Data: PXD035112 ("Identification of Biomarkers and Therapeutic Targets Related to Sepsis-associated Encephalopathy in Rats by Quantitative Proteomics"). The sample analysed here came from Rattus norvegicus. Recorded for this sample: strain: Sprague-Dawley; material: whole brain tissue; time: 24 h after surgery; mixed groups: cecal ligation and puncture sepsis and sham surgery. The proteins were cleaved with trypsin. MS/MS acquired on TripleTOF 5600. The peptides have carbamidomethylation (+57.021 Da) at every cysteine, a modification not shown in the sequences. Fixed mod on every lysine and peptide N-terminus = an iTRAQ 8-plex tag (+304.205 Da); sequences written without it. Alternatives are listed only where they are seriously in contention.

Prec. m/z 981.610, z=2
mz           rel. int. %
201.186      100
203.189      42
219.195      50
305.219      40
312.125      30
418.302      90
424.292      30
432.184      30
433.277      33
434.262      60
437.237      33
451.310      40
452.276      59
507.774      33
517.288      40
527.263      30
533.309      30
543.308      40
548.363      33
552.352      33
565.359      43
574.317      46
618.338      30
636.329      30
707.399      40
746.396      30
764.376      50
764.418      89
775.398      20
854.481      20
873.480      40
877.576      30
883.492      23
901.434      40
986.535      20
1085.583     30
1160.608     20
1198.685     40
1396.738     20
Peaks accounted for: cleaved tag (305.219) | b1 (434.262) | y1 (451.310) | b7²⁺ (507.774) | b2-H2O (517.288) | b8²⁺ (543.308) | b3-H2O (618.338) | b4 (707.399) | b5-H2O (746.396) | b5 (764.418) | b8 (1085.583) | b9 (1198.685)
Hits:
* ETTAGHLALLVTK	98%
Modified residues: only the fixed ones; Chemical formula: C74[13C]14H152N22[15N]2O25; Intensity explained: 33%; From protein: Solute carrier family 12 member 5 (Slc12a5, Q63633); Observed mass: 1961.205 Da